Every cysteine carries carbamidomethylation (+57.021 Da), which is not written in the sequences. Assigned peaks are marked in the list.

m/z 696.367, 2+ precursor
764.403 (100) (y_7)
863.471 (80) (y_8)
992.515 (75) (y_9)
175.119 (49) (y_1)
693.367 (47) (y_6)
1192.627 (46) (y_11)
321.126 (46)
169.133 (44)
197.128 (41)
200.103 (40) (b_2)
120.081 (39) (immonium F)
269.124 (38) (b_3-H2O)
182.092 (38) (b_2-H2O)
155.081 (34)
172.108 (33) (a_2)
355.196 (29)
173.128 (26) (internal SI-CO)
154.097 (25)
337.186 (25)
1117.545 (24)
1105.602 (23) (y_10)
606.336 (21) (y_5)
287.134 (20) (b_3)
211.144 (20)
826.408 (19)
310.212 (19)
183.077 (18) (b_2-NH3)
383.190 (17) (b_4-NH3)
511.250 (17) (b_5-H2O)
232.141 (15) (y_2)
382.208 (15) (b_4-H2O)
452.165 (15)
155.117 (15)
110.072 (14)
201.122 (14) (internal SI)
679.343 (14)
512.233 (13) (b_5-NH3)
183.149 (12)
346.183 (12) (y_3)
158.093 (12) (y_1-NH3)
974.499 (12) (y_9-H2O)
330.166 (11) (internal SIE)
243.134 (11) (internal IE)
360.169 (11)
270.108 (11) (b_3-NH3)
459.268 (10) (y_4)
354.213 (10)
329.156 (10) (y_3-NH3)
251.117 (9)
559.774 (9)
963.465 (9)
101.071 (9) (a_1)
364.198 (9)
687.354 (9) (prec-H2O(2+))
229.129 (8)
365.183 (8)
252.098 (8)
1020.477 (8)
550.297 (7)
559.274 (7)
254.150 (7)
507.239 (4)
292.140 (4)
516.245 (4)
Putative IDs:
* QASIEVASFINGR 0.99
Intensity explained: 63%; Bond coverage: 11 of 12; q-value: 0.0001; Species: Neurospora crassa; Neutral mass: 1390.719 Da

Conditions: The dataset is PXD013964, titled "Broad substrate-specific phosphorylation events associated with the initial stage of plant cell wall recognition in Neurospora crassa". Sample source (organism): Neurospora crassa. Sample details: strain: FGSC 2489; genotype: wild type; medium: Vogel's salts, pre-grown on 2% sucrose; treatment: glucomannodextrins; dose: 2 mM; time: 2 minute. Proteolysis was carried out with trypsin. MS instrument: Q Exactive.